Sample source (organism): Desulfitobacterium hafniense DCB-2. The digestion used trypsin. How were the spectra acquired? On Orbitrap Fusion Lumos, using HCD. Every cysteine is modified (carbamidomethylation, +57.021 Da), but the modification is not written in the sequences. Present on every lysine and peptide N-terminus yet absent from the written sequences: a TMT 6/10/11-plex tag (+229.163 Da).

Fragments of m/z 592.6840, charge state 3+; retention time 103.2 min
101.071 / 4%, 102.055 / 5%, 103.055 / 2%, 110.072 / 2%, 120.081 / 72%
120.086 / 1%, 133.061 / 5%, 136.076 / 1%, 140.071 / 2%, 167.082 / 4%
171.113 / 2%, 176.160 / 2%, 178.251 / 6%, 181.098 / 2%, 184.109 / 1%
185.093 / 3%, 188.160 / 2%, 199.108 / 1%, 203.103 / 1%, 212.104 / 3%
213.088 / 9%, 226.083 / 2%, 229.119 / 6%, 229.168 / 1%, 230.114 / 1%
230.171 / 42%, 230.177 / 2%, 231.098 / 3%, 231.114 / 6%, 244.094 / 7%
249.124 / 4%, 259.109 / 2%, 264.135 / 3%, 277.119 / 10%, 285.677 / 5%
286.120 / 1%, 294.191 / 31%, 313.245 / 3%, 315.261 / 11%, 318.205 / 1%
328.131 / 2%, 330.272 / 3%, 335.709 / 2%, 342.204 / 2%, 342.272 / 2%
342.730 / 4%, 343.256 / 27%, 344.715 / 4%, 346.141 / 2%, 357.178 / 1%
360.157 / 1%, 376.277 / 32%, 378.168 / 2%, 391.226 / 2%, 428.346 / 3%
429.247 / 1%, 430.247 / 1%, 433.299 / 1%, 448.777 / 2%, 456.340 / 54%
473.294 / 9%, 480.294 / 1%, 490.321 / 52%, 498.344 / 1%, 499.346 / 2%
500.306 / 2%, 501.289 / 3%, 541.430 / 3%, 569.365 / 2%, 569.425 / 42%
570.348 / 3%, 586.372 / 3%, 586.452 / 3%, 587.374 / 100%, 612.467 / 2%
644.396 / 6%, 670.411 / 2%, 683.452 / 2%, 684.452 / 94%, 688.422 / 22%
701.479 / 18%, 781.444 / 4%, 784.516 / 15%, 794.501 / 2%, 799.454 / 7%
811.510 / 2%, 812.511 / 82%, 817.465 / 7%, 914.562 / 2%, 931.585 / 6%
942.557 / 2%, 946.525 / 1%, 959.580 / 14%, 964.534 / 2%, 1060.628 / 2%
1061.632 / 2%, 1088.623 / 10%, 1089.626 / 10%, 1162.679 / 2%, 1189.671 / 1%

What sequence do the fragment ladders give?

The precursor is at m/z 592.6840, its charge is 3+, and its neutral mass is 1775.030 Da.

y series, C-terminal end first, starting from the mass of water plus a proton (19.018):
y1 376.277: +357.259 = K(+229.16)
y2 490.321: +114.044 = N
y3 587.374: +97.053 = P
y4 688.422: +101.048 = T
y5 817.465: +129.043 = E
y6 964.534: +147.069 = F
Gap from the last y ion to MH+: 811.50 = residues not identified by this step

The b ladder begins at 1.007 (a proton) and is read from the N-terminus:
b1 343.256: +342.249 = L/I with the terminal +229.16
b2 456.340: +113.084 = L/I
b3 569.425: +113.085 = L/I
b4 684.452: +115.027 = D
b5 812.511: +128.059 = Q
b6 959.580: +147.069 = F
b7 1088.623: +129.043 = E
b8 1189.671: +101.048 = T
From the last b ion to the whole peptide (MH+ - H2O): 568.36 = residues not identified by this step

Calculated mass 1775.023 Da; matched peptide ILLDQFETPNK. Telling L from I takes more than these masses.

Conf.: near certain, 99%
Fragment annotation:
101.071 → imm Q
102.055 → imm E
120.081 → imm F
171.113 → int. TP-28
181.098 → int. TP-18
184.109 → int. PN-28
199.108 → int. TP
203.103 → int. ET-28
212.104 → int. PN
213.088 → int. ET-18
229.119 → int. LD
230.171 → cleaved tag
231.098 → int. ET
244.094 → int. DQ
249.124 → int. FE-28
259.109 → int. FE-18
277.119 → int. FE
285.677 → y3-17^2+
294.191 → y3^2+
315.261 → a1
335.709 → y4-18^2+
342.204 → int. LLD
343.256 → b1
344.715 → y4^2+
357.178 → int. LDQ
360.157 → int. FET-18
376.277 → y1
378.168 → int. FET
428.346 → a2
456.340 → b2
473.294 → y2-17
490.321 → y2
541.430 → a3
569.365 → y3-18
569.425 → b3
570.348 → y3-17
587.374 → y3
670.411 → y4-18
684.452 → b4
688.422 → y4
784.516 → a5
794.501 → b5-18
799.454 → y5-18
812.511 → b5
817.465 → y5
931.585 → a6
942.557 → b6-17
946.525 → y6-18
959.580 → b6
964.534 → y6
1060.628 → a7
1061.632 → a7 M+1
1088.623 → b7
1089.626 → b7 M+1
1189.671 → b8